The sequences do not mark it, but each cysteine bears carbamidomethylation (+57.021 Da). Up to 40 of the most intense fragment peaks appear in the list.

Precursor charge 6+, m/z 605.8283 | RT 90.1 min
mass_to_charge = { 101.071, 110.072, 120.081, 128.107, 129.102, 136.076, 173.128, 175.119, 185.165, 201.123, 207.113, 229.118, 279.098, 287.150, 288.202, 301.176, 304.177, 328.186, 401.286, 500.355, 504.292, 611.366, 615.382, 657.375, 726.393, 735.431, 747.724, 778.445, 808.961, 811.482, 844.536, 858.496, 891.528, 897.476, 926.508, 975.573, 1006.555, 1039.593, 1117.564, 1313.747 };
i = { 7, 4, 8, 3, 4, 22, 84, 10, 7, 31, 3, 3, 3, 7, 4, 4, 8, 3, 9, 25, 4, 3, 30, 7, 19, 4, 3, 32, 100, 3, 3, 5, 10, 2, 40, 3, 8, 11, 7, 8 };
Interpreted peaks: 175.119 = y1 +R, 897.476 = y7, 747.724 = y20^3, 328.186 = b3 +VLD, 185.165 = a2, 101.071 = immonium Q, 110.072 = immonium H, 136.076 = immonium Y
Rank 1: VLDILQHIQTLDPGQHGAVGYLVQHTLEHIER
Posterior probability: 0.60
Runners-up: -
Probably co-isolated: TVFRPPLDIYDVLIR/3 at m/z 606.35, with 201.123 = b2, 288.202 = y2, 401.286 = y3, 500.355 = y4, 504.292 = b4, 615.382 = y5, 778.445 = y6, 811.482 = b7, 891.528 = y7, 926.508 = b8, 1006.555 = y8, 1039.593 = b9, 1313.747 = y11

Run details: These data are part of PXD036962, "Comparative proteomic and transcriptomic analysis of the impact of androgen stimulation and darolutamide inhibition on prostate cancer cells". Source species: Homo sapiens. Androgen-sensitive VCaP prostate cancer cells were stimulated with the synthetic androgen R1881 and treated with the AR antagonist darolutamide, and profiled by label-free proteomics at two time points. The study compares protein responses with transcript responses to androgen stimulation and AR inhibition. Sample conditions: strain: VCaP; material: prostate cancer cell line. Proteolysis was carried out with trypsin. Fragmentation was carried out by HCD, with Q Exactive Plus as the instrument.